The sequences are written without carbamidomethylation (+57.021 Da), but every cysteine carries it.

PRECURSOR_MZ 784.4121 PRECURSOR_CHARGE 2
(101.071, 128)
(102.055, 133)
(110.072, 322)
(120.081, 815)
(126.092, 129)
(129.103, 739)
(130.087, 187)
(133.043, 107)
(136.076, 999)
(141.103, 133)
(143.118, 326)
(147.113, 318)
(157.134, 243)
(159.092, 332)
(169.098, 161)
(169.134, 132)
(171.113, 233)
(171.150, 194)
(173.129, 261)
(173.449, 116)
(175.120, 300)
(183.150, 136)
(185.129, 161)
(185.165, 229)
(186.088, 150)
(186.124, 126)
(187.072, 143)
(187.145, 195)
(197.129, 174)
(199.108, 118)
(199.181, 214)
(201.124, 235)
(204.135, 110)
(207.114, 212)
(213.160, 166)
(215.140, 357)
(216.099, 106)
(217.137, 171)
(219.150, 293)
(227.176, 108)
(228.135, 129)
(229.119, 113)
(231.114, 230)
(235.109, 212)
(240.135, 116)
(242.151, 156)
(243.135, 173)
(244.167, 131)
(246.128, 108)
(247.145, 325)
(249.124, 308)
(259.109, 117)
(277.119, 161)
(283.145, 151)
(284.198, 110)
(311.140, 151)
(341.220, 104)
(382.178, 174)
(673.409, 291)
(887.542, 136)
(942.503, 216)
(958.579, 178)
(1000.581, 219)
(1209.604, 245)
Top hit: EFEGFATLPLMGKK
Match probability: 90%
Modified residues: none | Precursor error: -1.2 ppm | Backbone bonds with an ion: 5 of 13 | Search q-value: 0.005 | Order not shown by the fragments: E1-F2, E3-F5, T7-L8, P9-K13
Matched peaks: a1 102.055, immonium F 120.081, y1-H2O 129.103, y1-NH3 130.087, y1 147.113, a2 249.124, b2-H2O 259.109, b2 277.119, y6 673.409, y8 887.542, y9 958.579

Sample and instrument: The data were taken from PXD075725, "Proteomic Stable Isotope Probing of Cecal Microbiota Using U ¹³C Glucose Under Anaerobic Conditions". Sample conditions: organism: mouse cecal microbiota; treatment: 100% U-13C glucose labelling; medium: deoxygenated M9 medium with 0.3 g/L sodium thioglycolate; setting: anaerobic incubation. The protein sample was treated with trypsin for digestion. Setup: Orbitrap Fusion Lumos, HCD.